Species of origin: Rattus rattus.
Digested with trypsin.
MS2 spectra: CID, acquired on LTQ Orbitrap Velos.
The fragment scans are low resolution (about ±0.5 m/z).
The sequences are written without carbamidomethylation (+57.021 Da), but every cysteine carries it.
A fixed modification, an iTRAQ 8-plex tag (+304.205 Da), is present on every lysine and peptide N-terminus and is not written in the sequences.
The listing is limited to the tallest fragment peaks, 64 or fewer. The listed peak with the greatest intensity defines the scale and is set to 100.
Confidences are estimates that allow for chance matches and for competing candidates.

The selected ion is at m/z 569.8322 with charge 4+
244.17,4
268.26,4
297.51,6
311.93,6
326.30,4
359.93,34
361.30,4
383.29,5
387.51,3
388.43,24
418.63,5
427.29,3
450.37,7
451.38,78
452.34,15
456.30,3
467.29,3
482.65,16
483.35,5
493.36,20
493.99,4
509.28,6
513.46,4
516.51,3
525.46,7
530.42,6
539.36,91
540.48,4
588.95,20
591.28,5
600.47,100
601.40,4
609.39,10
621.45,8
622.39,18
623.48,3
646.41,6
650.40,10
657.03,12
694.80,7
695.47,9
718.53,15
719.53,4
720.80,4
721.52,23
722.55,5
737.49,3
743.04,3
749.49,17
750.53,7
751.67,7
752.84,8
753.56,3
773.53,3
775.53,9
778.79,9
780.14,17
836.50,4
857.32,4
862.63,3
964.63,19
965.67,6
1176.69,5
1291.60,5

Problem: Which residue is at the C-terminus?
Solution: Lysine, symbol K.

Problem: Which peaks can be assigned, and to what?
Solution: 451.38 y1, 621.45 y3, 718.53 y4, 359.93 y4++, 775.53 y5, 388.43 y5++, 493.36 y7++, 600.47 y9++, 657.03 y10++, 778.79 y12++, 509.28 b2, 622.39 b3, 721.52 b4, 836.50 b5, 964.63 b6, 539.36 b7++, 1176.69 b8, 588.95 b8++, 1291.60 b9, 646.41 b9++, 751.67 b11++, 780.14 b12++, 623.48 b3 isotope, 719.53 y4 isotope, 722.55 b4 isotope, 965.67 b6 isotope

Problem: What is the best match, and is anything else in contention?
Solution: M[Oxidation]GLVDQLVDPLGPGIK
ID confidence: 0.99

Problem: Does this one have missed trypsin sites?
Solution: Zero.

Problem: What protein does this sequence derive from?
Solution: Trifunctional enzyme subunit alpha, mitochondrial (Hadha, Q64428, Rattus norvegicus), residues 215 to 230.

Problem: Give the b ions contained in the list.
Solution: b2, b3, b4, b5, b6, b7, b8, b9, b11 and b12.

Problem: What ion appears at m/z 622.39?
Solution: m/z: 622.39 | Ion: b3 | Description: the first 3 residues (MGL), charge 1+